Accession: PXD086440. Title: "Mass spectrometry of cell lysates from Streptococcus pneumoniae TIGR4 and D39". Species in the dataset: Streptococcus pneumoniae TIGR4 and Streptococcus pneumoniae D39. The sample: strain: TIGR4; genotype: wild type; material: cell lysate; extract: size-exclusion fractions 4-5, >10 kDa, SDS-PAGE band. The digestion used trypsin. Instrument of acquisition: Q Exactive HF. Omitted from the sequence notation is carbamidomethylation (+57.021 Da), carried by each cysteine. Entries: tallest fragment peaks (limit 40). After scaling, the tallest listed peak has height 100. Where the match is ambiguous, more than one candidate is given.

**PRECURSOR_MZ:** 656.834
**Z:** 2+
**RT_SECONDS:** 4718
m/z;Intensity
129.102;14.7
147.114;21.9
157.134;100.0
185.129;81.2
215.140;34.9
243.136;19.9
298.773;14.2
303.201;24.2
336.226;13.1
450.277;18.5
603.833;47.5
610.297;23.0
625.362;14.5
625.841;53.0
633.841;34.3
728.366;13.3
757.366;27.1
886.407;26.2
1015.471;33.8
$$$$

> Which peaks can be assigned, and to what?
| m/z | ion |
|---|---|
| 147.114 | y_1 |
| 303.201 | y_3 |
| 450.277 | y_4 |
| 610.297 | y_5 |
| 757.366 | y_6 |
| 886.407 | y_7 |
| 1015.471 | y_8 |
| 185.129 | b_2 |
| 129.102 | y_1-H2O |
| 157.134 | a_2 |

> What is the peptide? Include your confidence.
{"ALLEEFCFGVK": "very high, 99%"}

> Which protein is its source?
Aldehyde-alcohol dehydrogenase (adhE, A0A0H2ZM56, Streptococcus pneumoniae), residues 291 to 301.

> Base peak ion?
That's a_2 at m/z 157.134, in other words the first 2 residues (AL), charge 1+, minus CO.